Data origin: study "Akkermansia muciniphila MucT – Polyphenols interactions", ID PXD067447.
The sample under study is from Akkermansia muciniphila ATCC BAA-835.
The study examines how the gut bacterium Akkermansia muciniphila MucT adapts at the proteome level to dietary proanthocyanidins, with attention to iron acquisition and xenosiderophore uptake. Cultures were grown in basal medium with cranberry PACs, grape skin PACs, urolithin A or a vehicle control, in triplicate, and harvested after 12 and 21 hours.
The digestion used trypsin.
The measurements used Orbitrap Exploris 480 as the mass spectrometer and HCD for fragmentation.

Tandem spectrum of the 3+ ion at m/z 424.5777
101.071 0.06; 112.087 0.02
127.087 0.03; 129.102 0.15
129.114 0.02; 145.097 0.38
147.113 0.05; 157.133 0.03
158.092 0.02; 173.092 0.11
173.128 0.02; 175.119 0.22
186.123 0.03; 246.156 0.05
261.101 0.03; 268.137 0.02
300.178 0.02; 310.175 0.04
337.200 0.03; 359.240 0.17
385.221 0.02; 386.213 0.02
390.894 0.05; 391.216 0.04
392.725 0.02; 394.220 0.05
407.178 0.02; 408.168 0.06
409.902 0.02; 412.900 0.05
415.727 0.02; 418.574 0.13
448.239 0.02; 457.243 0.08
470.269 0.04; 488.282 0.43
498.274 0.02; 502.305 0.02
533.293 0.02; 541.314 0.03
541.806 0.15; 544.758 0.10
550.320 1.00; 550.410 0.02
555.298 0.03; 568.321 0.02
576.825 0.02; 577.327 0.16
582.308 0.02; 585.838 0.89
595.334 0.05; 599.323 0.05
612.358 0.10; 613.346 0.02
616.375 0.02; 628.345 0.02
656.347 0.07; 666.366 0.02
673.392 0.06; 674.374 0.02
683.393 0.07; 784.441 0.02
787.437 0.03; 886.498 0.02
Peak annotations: y1 = 175.119, y2 = 246.156, y3 = 359.240, y4 = 488.282, y5 = 616.375, y6 = 673.392, y6²⁺ = 337.200, y7 = 787.437, y7²⁺ = 394.220, y8 = 886.498, y10²⁺ = 550.320, y11²⁺ = 585.838, y11³⁺ = 390.894, b2 = 173.092, b4 = 386.213, b6 = 599.323, b7 = 656.347, b8 = 784.441, b8²⁺ = 392.725, b9²⁺ = 457.243, y1-NH3 = 158.092, y4-H2O = 470.269, y5-NH3²⁺ = 300.178, y7-H2O²⁺ = 385.221, y10-H2O²⁺ = 541.314, y10-NH3²⁺ = 541.806, y11-H2O²⁺ = 576.825, y11-NH3²⁺ = 577.327, b9-H2O²⁺ = 448.239, a2 = 145.097, parent-H2O³⁺ = 418.574, int(GK) = 186.123, R-NH3 immonium = 112.087, R immonium = 129.114
Potential peptides:
* TAGRVNGKELAR: very strong
PTMs: none
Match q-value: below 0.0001
Protein match: GatB/YqeY domain protein (Amuc_0067, B2ULC3)
Species: Akkermansia muciniphila
Order not shown by the fragments: G3-R4